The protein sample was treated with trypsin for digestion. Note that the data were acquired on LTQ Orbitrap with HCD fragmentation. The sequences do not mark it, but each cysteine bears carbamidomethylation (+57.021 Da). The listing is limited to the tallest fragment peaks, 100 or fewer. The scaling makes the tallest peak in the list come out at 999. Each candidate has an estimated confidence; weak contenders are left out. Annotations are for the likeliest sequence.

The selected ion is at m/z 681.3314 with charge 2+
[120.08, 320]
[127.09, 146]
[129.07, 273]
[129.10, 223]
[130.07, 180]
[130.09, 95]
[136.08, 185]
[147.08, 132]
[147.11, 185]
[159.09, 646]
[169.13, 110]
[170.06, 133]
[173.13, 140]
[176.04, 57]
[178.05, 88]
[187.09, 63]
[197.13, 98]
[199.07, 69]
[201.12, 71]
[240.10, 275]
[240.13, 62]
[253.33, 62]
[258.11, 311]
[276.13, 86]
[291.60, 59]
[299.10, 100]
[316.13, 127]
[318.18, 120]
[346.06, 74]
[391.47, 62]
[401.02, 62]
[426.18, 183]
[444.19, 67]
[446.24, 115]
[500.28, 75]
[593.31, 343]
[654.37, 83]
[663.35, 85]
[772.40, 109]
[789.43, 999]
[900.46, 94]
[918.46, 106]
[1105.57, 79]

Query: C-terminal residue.
K (lysine).

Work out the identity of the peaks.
[(120.08, "imm(F)"), (129.10, "y1-H2O"), (130.09, "y1-NH3"), (147.11, "y1"), (159.09, "imm(W)"), (169.13, "internal-PV-CO"), (197.13, "internal-PV"), (240.10, "b2-H2O"), (258.11, "b2"), (276.13, "internal-FQ"), (316.13, "internal-WE"), (318.18, "y3"), (426.18, "b3-H2O"), (444.19, "b3"), (446.24, "y4"), (593.31, "y5"), (772.40, "y7-NH3"), (789.43, "y7"), (900.46, "y8-H2O"), (918.46, "y8")]

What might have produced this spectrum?
EQWEPVFQNGK [firm, 99%]